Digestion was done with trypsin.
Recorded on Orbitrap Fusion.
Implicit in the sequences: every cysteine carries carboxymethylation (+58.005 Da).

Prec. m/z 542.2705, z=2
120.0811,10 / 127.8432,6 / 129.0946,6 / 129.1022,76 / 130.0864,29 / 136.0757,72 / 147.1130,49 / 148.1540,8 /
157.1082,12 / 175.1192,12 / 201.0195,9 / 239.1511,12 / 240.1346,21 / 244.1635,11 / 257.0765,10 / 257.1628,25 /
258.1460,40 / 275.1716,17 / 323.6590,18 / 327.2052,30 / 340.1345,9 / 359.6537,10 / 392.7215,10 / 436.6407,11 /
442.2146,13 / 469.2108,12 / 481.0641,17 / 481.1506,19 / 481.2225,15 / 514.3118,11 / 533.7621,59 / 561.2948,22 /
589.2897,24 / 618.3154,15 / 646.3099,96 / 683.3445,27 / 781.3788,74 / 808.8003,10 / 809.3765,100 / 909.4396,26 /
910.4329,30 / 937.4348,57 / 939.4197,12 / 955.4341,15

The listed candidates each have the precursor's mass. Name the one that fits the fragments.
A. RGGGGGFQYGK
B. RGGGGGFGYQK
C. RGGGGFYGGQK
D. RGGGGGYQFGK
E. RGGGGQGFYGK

Final answer: B, RGGGGGFGYQK. Ion matches (b and y): 5 for A, 8 for B, 5 for C, 4 for D and 3 for E.

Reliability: confident, 99%
Annotation: 120.0811 = Imm-F, 129.1022 = y(1)-H2O, 130.0864 = y(1)-NH3, 136.0757 = Imm-Y, 147.1130 = y(1), 257.1628 = y(2)-H2O, 258.1460 = y(2)-NH3, 275.1716 = y(2), 323.6590 = b(8)++, 442.2146 = b(6), 533.7621 = prec-NH3++, 561.2948 = a(7), 589.2897 = b(7), 618.3154 = a(8), 646.3099 = b(8), 781.3788 = a(9), 809.3765 = b(9), 909.4396 = a(10), 937.4348 = b(10)